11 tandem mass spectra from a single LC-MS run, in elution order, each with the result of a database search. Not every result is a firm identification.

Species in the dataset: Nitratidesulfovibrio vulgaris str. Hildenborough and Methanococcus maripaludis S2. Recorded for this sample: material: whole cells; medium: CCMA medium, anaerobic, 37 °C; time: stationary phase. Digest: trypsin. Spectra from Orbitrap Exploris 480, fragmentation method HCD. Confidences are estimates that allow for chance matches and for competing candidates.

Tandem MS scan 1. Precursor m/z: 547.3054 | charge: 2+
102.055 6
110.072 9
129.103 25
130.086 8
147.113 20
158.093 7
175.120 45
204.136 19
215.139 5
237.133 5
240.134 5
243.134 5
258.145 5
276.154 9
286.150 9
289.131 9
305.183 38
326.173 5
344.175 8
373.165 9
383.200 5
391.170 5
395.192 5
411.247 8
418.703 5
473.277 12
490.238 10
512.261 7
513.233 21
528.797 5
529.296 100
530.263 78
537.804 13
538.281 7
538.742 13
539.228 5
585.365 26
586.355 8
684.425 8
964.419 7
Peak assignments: none made
Rank 1: unassigned

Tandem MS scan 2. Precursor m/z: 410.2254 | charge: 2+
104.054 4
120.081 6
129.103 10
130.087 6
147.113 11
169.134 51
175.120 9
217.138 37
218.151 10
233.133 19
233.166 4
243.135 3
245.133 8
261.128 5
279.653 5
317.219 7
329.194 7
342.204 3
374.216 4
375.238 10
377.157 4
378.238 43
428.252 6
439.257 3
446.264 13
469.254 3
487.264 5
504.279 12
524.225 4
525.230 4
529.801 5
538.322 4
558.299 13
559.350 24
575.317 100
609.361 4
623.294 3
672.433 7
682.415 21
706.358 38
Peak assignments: 104.054 (Imm-M) | 175.120 (y1+) | 217.138 (a2+) | 245.133 (b2+) | 375.238 (y3+) | 504.279 (y4+) | 575.317 (y5+) | 706.358 (y6+)
Rank 1: LMAESLR
Estimated confidence: good, 90%
Cleavages seen: 5 of 6
Probably co-isolated: M[+15.9949]LIEVAK, charge 2, m/z 410.24; its peaks: 147.113 (y1+) | 218.151 (y2+) | 261.128 (b2+) | 317.219 (y3+) | 446.264 (y4+) | 559.350 (y5+) | 672.433 (y6+)

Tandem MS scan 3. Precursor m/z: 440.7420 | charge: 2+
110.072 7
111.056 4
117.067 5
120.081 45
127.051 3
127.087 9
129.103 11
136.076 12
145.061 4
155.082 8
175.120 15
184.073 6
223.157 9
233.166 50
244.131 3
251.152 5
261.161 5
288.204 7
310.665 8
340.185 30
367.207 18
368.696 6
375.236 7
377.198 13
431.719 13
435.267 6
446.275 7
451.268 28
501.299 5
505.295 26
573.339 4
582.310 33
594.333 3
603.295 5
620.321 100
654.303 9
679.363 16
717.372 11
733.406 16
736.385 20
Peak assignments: none made
Rank 1: unassigned

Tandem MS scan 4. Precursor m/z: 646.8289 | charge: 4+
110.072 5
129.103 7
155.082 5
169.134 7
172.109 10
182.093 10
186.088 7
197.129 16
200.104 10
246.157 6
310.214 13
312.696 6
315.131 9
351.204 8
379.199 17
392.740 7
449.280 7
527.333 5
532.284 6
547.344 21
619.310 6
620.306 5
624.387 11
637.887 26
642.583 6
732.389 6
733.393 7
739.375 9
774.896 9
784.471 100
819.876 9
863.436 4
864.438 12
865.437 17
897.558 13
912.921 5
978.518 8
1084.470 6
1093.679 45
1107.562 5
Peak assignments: none made
Rank 1: no confident match

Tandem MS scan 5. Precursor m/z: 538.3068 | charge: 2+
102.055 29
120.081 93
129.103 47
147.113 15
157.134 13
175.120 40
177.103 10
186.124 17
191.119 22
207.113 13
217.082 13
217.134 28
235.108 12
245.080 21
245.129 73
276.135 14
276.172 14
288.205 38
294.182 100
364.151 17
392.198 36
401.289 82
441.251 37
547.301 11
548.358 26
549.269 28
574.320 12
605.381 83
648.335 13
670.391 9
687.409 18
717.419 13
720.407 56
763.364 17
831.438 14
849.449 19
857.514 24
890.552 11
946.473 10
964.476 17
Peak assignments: 120.081 (Imm-F) | 175.120 (y1+) | 217.082 (b2+) | 364.151 (b3+) | 549.269 (b5+)
Rank 1: TDFKGRPVR
Estimated confidence: tentative, 55%
Probably co-isolated: GKSFEVDEDGFLLR, charge 3, m/z 537.94; its peaks: 186.124 (b2+) | 288.205 (y2+) | 401.289 (y3+) | 548.358 (y4+) | 605.381 (y5+) | 648.335 (b6+) | 720.407 (y6+) | 763.364 (b7+) | 849.449 (y7+) | 964.476 (y8+)

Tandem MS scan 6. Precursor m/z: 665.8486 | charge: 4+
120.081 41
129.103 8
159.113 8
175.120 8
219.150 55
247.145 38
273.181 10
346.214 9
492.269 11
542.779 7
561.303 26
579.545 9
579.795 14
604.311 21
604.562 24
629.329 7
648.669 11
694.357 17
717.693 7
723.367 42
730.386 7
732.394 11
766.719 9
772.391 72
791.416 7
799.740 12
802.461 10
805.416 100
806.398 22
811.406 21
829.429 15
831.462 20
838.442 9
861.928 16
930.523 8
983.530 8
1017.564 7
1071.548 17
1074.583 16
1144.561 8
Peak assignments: 120.081 (Imm-F) | 175.120 (y1+) | 219.150 (a2+) | 247.145 (b2+) | 273.181 (y4++) | 346.214 (b3+) | 561.303 (y14+++) | 579.545 (y19++++) | 579.795 (y19++++ iso1) | 604.311 (y20++++) | 604.562 (y20++++ iso1) | 648.669 (y16+++) | 694.357 (y17+++) | 723.367 (y18+++) | 772.391 (y19+++) | 805.416 (y20+++) | 829.429 (b21+++) | 838.442 (y21+++)
Rank 1: FVVFSHFDDRSHALGVWDRLTR
Estimated confidence: good, 90%
Cleavages seen: 9 of 21
Probably co-isolated: GTVGSVVETVIDR, charge 2, m/z 666.36; its peaks: 732.394 (y6+) | 831.462 (y7+) | 1017.564 (y9+) | 1074.583 (y10+)

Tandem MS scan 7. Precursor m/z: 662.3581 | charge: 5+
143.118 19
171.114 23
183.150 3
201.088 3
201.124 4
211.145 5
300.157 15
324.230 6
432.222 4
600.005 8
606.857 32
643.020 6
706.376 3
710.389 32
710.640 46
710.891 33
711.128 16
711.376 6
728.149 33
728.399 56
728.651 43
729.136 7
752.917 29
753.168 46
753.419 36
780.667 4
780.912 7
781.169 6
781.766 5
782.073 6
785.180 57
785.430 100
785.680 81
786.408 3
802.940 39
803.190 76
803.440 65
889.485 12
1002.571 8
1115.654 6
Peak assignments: none made
Rank 1: unidentified

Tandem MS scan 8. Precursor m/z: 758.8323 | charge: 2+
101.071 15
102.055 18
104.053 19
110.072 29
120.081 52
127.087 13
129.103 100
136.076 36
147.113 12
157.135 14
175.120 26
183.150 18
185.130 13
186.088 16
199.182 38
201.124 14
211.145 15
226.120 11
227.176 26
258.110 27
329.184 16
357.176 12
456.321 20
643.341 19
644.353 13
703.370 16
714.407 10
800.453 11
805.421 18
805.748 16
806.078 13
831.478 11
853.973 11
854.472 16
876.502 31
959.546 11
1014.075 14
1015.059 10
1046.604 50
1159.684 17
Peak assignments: none made
Rank 1: unknown

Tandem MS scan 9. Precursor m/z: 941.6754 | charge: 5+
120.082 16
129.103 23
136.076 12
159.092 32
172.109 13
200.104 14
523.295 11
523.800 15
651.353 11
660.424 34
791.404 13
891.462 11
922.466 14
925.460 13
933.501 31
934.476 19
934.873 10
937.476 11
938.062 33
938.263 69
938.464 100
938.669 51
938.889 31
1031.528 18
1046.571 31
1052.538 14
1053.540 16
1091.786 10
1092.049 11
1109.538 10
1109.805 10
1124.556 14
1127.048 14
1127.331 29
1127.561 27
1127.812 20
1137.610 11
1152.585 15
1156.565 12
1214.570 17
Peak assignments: none made
Rank 1: no reliable match

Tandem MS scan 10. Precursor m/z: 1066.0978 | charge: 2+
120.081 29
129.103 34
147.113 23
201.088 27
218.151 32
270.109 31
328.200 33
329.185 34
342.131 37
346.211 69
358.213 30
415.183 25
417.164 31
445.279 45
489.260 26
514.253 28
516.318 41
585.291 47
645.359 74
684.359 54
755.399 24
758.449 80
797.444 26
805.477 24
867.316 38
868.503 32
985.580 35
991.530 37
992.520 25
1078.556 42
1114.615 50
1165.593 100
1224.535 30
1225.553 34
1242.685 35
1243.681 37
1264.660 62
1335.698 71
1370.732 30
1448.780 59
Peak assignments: none made
Rank 1: none found

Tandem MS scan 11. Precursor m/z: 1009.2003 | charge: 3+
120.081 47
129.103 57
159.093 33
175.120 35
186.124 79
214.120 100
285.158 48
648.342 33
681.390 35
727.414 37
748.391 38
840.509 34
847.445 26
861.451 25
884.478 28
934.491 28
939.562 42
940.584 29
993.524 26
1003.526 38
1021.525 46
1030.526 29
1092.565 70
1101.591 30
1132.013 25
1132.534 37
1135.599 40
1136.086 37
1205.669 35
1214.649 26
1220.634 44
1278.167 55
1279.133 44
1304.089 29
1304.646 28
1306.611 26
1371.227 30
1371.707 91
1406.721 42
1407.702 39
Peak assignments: none made
Rank 1: unassigned